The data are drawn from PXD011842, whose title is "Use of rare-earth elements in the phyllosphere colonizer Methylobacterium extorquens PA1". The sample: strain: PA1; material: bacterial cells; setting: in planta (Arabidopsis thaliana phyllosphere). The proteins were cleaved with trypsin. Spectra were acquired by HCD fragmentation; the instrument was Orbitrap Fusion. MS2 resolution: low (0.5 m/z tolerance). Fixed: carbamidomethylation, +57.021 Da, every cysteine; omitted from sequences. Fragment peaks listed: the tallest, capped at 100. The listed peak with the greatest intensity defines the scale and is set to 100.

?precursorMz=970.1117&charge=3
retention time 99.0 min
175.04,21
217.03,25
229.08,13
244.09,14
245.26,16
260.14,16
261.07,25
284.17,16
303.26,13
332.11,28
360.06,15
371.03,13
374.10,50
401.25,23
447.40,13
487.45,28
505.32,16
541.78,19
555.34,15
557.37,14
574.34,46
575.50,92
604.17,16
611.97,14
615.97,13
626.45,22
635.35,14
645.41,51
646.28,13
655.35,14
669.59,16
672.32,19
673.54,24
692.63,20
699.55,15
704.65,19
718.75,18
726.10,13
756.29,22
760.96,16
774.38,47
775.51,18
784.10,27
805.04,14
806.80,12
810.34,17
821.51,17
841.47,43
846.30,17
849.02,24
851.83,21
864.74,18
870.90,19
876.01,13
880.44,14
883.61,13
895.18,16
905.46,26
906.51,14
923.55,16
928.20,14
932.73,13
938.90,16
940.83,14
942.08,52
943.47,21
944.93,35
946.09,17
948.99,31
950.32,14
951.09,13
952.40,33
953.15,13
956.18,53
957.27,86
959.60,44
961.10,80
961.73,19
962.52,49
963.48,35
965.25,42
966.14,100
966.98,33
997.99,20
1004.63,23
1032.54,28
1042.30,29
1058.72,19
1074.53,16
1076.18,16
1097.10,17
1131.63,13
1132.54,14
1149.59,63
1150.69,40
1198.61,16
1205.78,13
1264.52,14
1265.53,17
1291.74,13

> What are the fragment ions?
175.04 = y1+ +R | 303.26 = y2+ +Q | 374.10 = y3+ +A | 487.45 = y4+ +L | 574.34 = y5+ +S | 645.41 = y6+ +A | 774.38 = y7+ +E | 905.46 = y8+ +M | 1149.59 = y10+ +PF | 575.50 = y10++ | 1264.52 = y11+ +D | 938.90 = y17++ | 260.14 = b3+ +TGT | 1032.54 = b10+ | 880.44 = b17++ or y16-H2O++ | 1131.63 = b11+ or y10-H2O+ | 1132.54 = b21++ or y10-NH3+ | 646.28 = y6+ isotope | 906.51 = y8+ isotope | 1150.69 = y10+ isotope

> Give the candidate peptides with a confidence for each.
TGTQSTDPDEVLDGDLDPFMEASLAQR
Confidence: firm, 99%
Not ruled out: none